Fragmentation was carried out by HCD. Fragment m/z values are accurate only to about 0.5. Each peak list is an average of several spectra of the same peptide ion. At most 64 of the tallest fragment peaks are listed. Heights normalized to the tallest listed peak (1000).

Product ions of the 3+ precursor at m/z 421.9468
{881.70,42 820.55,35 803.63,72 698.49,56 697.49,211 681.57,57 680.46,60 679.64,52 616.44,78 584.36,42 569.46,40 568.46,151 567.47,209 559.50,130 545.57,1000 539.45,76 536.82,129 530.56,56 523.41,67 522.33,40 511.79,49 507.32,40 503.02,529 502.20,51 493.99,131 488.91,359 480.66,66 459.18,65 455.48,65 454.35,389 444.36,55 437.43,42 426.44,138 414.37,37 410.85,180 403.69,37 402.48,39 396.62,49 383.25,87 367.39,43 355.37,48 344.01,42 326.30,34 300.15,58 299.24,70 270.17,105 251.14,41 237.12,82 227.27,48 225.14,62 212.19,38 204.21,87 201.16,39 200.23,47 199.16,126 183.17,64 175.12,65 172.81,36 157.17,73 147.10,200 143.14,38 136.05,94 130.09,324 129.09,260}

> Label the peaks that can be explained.
a1 or y1-H2O = 129.09, y1-NH3 = 130.09, b2^2+ = 136.05, y1 = 147.10, b2 = 270.17, a3 = 355.37, b3 = 383.25, b7^2+ = 410.85, y4 = 444.36, b4 = 454.35, b4 M+1 = 455.48, y9-H2O^2+ = 488.91, b9-H2O^2+ = 493.99, b9^2+ = 503.02, y10-H2O^2+ = 545.57, b10^2+ = 559.50, b5 = 567.47, y6 = 697.49, y6 M+1 = 698.49, b7 = 820.55, y8 = 881.70

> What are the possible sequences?
RLLALPRPSLK, 0.99

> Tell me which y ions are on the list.
y1, y4, y6 and y8.